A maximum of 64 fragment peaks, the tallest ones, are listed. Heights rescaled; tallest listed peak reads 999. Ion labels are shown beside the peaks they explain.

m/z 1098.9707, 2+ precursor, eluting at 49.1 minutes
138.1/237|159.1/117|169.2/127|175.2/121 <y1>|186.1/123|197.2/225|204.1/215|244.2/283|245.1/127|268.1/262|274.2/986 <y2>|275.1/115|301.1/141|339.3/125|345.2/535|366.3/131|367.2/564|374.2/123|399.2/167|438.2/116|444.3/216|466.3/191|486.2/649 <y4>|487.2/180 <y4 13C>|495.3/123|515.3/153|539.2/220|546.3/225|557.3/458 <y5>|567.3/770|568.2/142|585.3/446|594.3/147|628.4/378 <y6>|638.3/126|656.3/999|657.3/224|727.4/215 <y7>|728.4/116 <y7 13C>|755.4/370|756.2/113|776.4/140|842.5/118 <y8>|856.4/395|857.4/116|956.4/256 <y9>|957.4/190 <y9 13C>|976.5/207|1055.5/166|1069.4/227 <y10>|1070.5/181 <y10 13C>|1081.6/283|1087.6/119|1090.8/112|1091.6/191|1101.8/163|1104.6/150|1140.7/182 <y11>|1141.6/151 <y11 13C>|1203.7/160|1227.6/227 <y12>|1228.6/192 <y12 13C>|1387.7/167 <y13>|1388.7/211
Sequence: DQ[Deamidated]SGEYEC[Carbamidomethyl]SALNDVAAPDVR
How sure: 0.25
Other contenders: DQSGEYEC[Carbamidomethyl]SALN[Deamidated]DVAAPDVR 0.15; none of these 0.60
Precursor neutral mass: 2195.927 Da

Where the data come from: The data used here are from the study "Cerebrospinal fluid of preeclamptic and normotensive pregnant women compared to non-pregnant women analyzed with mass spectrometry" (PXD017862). Sample: Homo sapiens. Sample conditions: material: cerebrospinal fluid. Protease for the digest: trypsin. For these measurements the instrument was Orbitrap Fusion Lumos and fragmentation was done by HCD. Expect fragment mass errors of up to 0.5 m/z.